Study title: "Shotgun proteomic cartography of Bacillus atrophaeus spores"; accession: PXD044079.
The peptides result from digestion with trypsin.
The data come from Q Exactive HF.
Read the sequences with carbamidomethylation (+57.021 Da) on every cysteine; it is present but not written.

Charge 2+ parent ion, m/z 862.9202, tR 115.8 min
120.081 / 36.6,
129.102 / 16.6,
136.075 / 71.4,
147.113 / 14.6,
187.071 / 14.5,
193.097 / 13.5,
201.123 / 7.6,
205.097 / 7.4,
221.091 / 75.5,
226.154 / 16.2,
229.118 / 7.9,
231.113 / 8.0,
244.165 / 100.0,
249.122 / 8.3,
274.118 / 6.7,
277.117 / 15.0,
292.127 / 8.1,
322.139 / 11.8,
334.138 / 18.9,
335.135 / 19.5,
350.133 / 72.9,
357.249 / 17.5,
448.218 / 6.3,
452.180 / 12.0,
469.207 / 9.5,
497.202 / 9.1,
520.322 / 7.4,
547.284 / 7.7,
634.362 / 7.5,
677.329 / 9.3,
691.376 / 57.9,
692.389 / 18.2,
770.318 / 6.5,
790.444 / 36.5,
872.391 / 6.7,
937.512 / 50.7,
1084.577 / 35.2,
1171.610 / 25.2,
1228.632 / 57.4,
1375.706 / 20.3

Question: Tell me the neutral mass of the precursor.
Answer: Result 1723.826 Da; calc: (m/z − 1.00728) × 2.

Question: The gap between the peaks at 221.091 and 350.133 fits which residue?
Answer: A gap of 129.042 fits glutamate (E), residue mass 129.043.

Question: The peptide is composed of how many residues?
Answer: A total of 15 residues.

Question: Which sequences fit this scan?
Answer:
#1 YGEFGSFFVGNYLPK, probability 99%

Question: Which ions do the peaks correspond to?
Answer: 120.081 imm(F) | 129.102 y(1)-H2O | 136.075 imm(Y) | 147.113 y(1) | 187.071 internal-GE | 193.097 a(2) | 205.097 internal-FG | 221.091 b(2) | 226.154 y(2)-H2O | 244.165 y(2) | 249.122 internal-EF-CO | 274.118 internal-FGS-H2O | 277.117 internal-EF | 292.127 internal-FGS | 322.139 a(3) | 334.138 internal-GEF | 335.135 internal-GNY | 350.133 b(3) | 357.249 y(3) | 448.218 internal-GNYL | 469.207 a(4) | 497.202 b(4) | 691.376 y(6) | 770.318 b(7)-H2O | 790.444 y(7) | 937.512 y(8) | 1084.577 y(9) | 1171.610 y(10) | 1228.632 y(11) | 1375.706 y(12)

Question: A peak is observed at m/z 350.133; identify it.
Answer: m/z 350.133 is identified as b(3), representing the first 3 residues (YGE), charge 1+.